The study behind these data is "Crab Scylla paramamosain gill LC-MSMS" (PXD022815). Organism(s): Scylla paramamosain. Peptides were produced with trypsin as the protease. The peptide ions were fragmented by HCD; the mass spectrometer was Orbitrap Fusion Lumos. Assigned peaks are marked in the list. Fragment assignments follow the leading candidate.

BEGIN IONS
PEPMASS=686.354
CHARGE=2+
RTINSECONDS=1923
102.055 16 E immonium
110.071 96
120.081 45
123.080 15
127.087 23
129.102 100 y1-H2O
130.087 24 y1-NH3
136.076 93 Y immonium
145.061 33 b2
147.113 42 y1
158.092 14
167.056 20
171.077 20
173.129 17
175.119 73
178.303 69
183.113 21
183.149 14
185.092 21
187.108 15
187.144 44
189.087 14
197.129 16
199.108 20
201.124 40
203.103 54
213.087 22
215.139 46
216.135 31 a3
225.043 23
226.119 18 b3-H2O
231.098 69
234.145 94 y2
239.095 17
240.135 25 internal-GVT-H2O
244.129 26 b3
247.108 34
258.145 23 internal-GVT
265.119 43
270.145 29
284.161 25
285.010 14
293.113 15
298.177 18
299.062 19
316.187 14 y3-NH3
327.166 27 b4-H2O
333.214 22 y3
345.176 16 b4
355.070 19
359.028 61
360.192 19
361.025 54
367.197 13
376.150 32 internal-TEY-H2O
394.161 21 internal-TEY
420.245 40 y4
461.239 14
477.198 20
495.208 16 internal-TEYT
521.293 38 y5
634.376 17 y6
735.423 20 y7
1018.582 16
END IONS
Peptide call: SGVTEYTITSVSK
Match confidence: 99%
Elemental formula: C59H98N14O23
Observed mass: 1370.693 Da